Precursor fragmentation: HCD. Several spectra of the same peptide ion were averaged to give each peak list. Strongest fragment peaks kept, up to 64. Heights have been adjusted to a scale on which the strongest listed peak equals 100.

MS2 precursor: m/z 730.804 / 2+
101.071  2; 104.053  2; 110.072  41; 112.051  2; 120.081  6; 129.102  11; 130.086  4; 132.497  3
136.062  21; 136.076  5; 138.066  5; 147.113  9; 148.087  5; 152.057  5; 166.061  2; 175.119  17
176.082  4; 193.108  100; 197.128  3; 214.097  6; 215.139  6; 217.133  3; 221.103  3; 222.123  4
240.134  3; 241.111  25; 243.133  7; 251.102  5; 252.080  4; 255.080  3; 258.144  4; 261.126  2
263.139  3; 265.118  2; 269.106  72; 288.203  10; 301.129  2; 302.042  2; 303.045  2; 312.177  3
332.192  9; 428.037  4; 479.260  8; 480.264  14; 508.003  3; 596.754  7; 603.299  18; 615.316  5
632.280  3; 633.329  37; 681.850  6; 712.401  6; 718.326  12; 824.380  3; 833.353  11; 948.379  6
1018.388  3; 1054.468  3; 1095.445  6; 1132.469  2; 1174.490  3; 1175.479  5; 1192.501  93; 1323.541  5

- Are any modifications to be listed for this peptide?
  No, nothing to report.

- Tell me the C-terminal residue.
  R (arginine).

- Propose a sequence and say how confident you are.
  HMPFDDDQYHR 99%

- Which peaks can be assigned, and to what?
  1192.501  y9+
269.106  b2+
110.072  imm. H
241.111  a2+
603.299  y4+
175.119  y1+
718.326  y5+
833.353  y6+
596.754  y9++
948.379  y7+
120.081  imm. F
1095.445  y8+
1175.479  y9-NH3+
136.076  imm. Y
1323.541  y10+
1174.490  y9-H2O+
312.177  y2+
104.053  imm. M
301.129  int. YH
101.071  imm. Q

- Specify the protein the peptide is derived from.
  Protein YiiM (yiiM, P32157), residues 180 to 190.

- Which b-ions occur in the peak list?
  b2.